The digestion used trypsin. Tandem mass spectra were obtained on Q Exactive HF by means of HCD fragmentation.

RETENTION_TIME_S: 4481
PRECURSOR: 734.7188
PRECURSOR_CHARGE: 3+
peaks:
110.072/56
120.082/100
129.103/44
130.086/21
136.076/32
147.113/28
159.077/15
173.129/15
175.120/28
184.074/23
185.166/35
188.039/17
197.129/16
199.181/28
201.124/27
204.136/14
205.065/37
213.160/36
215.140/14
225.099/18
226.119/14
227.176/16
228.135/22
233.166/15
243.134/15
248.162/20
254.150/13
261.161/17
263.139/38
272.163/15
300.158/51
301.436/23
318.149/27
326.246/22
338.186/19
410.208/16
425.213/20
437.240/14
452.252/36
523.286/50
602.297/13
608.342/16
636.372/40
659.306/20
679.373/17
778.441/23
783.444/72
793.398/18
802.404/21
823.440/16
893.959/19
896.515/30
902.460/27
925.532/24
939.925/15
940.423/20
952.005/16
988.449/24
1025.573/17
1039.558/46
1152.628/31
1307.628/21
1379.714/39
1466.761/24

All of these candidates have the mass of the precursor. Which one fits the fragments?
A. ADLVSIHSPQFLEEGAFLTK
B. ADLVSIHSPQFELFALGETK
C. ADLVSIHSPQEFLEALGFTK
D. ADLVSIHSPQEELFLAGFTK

Select D (ADLVSIHSPQEELFLAGFTK).

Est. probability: 99%
Interpreted peaks:
147.113,y1
248.162,y2
452.252,y4
523.286,y5
636.372,y6
783.444,y7
896.515,y8
1025.573,y9
1379.714,y12
1466.761,y13
802.404,y14^2+
902.460,y16^2+
952.005,y17^2+
300.158,b3
823.440,b8
129.103,y1-18
130.086,y1-17
793.398,y14-18^2+
893.959,y16-17^2+
159.077,a2
272.163,a3
173.129,int SI-28
185.166,int LV-28
201.124,int SI
213.160,int LV
215.140,int EL-28
225.099,int HS
226.119,int PQ
233.166,int LF-28
243.134,int EL
261.161,int LF
425.213,int SIHS
110.072,H immonium
120.082,F immonium